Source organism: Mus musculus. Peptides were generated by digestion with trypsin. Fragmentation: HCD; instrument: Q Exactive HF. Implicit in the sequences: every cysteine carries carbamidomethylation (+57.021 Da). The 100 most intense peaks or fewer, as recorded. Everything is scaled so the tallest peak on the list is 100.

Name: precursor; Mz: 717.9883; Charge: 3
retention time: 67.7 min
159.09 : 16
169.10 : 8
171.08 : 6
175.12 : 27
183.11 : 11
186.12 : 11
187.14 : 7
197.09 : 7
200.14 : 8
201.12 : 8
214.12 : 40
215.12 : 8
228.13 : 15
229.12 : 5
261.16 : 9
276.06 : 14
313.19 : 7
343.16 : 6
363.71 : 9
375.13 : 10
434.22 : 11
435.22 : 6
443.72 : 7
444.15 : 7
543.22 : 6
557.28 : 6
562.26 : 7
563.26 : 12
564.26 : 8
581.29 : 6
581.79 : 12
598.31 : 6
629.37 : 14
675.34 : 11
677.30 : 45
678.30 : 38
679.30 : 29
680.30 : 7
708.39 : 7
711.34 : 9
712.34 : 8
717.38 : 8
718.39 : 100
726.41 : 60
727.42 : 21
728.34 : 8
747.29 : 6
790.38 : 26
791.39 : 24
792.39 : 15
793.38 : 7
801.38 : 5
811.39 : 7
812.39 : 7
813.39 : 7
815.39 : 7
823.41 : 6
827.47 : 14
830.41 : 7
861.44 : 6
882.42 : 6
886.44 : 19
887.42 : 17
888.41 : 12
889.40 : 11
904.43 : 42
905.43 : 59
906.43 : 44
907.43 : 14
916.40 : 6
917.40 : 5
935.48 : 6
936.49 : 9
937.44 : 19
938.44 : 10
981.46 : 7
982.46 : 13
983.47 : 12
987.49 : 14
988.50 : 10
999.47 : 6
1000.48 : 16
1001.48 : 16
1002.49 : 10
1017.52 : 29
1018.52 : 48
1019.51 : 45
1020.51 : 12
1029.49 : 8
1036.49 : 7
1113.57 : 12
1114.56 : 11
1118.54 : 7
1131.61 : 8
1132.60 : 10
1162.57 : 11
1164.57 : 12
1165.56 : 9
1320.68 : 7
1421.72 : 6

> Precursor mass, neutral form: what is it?
By the relation M = (m/z − 1.00728) × 3, M is 2150.943 Da.

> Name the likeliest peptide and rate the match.
CDVSVGEWTMCTPPTGINK
Assignment confidence: 0.99
Also possible: none in contention

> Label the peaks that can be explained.
159.09 imm(W), 261.16 y2, 276.06 b2, 363.71 y7 2+, 375.13 b3, 444.15 b4-H2O, 543.22 b5-H2O, 629.37 y6, 708.39 y7-H2O, 726.41 y7, 727.42 y7 M+1, 747.29 b7, 827.47 y8, 889.40 y16 2+, 987.49 y9, 988.50 y9 M+1, 1118.54 y10

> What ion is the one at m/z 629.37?
That's y6 at m/z 629.37, in other words the last 6 residues (PTGINK), charge 1+.